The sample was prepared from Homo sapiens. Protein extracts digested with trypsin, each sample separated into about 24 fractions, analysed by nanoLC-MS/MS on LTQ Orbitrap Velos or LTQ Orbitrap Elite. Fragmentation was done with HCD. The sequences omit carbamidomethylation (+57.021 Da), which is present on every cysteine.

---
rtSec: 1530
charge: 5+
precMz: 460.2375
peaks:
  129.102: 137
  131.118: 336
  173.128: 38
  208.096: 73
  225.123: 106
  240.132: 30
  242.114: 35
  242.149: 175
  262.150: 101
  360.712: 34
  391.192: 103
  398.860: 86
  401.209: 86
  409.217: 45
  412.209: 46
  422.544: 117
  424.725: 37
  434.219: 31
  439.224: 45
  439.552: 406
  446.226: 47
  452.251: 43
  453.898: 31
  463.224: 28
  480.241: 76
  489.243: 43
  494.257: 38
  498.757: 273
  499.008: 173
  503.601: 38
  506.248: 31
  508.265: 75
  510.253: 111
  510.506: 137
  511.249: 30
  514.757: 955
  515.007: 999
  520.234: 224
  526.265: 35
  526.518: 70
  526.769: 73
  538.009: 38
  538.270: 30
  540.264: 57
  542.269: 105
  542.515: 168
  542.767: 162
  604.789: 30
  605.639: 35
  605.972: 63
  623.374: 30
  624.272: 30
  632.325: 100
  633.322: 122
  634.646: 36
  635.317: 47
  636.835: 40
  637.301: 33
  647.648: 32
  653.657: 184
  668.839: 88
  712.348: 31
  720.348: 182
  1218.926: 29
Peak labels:
  262.150 y(2)
  391.192 y(3)
  520.234 y(4)
  633.322 y(5)
  720.348 y(6)
  424.725 y(7)++
  489.243 y(8)++
  605.639 y(15)+++
  634.646 y(16)+++
  653.657 y(17)+++
  242.149 b(2)
  480.241 y(8)-H2O++
  225.123 b(2)-NH3
  605.972 y(15)+++ 13C
Suggested sequence: LQPGSPRKPPM[Oxidation]DEKSLEESR
P(correct): 99%
Mods: oxidation on M11
Chemical formula: C96H161N29O34S
Monoisotopic mass: 2296.1481 Da
Backbone bonds with an ion: 11 of 19
Species: Homo sapiens
Precursor neutral mass: 2296.151 Da
Order taken from the database: L1-Q2, P6-D12, S19-R20